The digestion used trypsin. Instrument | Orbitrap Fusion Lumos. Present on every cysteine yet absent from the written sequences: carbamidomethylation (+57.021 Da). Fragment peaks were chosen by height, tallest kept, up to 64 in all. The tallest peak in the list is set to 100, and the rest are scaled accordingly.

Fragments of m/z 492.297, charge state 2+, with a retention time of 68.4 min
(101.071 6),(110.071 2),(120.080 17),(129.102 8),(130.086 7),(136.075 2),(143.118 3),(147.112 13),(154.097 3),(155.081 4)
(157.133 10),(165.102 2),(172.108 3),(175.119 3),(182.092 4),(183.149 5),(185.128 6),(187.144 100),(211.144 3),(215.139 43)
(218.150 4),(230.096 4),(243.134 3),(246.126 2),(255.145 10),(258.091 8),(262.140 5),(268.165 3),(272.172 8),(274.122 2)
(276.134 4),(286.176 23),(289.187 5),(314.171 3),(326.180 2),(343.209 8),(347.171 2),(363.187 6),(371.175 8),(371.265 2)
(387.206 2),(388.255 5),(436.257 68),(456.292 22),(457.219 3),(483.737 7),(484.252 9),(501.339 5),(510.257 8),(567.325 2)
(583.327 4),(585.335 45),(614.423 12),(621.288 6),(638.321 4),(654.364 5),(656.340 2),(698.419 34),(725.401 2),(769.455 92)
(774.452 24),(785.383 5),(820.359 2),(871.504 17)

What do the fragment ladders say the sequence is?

Precursor record: m/z 492.297 | charge 2+ | neutral mass 982.579 Da.

y ions read from the C-terminal end; the starting point is water plus a proton (19.018):
y1 175.119: +156.101 = R
y2 272.172: +97.053 = P
y3 343.209: +71.037 = A
y4 456.292: +113.083 = L/I
y5 585.335: +129.043 = E
y6 698.419: +113.084 = L/I
y7 769.455: +71.036 = A
Delta (MH+ - last y): 214.13 = a mass that would fit L/I + T

b-ion ladder, read starting at the N-terminus, from a single proton (1.007):
b2 215.139: +214.132 = a mass that would fit L/I + T
b3 286.176: +71.037 = A

That gives (214.132 Da)ALELAPR; these steps do not settle the rest. Read L as L or I.

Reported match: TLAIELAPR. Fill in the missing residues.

TL weighs 214.132, for the gap of 214.132.
Calculated mass 982.581 Da; observed 982.579 Da.

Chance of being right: 99%
Labelled peaks: 175.12 -> y1+, 272.17 -> y2+, 343.21 -> y3+, 456.29 -> y4+, 585.34 -> y5+, 698.42 -> y6+, 769.46 -> y7+, 215.14 -> b2+, 286.18 -> b3+, 255.15 -> y2-NH3+, 326.18 -> y3-NH3+, 567.33 -> y5-H2O+, 268.17 -> b3-H2O+, 187.14 -> a2+, 157.13 -> int. LA-CO, 185.13 -> int. LA, 243.13 -> int. IE, 314.17 -> int. AIE
Likely co-fragmented peptide: IPCLIVAAK, charge 2, m/z 492.80; its peaks: 147.11 -> y1+, 211.14 -> b2+, 218.15 -> y2+, 289.19 -> y3+, 371.18 -> b3+, 388.26 -> y4+, 501.34 -> y5+, 614.42 -> y6+, 774.45 -> y7+, 871.50 -> y8+